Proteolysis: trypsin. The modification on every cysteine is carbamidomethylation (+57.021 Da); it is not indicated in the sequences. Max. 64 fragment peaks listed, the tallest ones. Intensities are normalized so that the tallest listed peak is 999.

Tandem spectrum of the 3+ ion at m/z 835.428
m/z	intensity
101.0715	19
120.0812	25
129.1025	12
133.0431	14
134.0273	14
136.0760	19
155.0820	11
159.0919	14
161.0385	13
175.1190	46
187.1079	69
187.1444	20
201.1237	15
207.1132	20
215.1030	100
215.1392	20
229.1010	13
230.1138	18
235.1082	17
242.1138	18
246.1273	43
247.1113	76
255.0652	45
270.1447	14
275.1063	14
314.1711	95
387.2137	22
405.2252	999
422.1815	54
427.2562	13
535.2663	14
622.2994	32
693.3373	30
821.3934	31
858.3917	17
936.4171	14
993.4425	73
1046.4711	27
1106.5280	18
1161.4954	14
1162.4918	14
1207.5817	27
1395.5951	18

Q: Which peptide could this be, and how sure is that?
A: DVVLTQTPGSLSVTLGDQASISCR
Est. probability: 0.99

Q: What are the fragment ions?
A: imm. Q at 101.0715, imm. C(cam) at 133.0431, y1+ at 175.1190, a2+ at 187.1079, b2+ at 215.1030, internal PGS at 242.1138, b3+ at 314.1711, y3+ at 422.1815, b4+ at 427.2562, y4+ at 535.2663, y5+ at 622.2994, y6+ at 693.3373, y7+ at 821.3934, y8+ at 936.4171, y9+ at 993.4425, y10+ at 1106.5280, y11+ at 1207.5817

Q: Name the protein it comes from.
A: Ig-like domain-containing protein (Igkvl10, A0A8I6AK51), residues 78 to 101.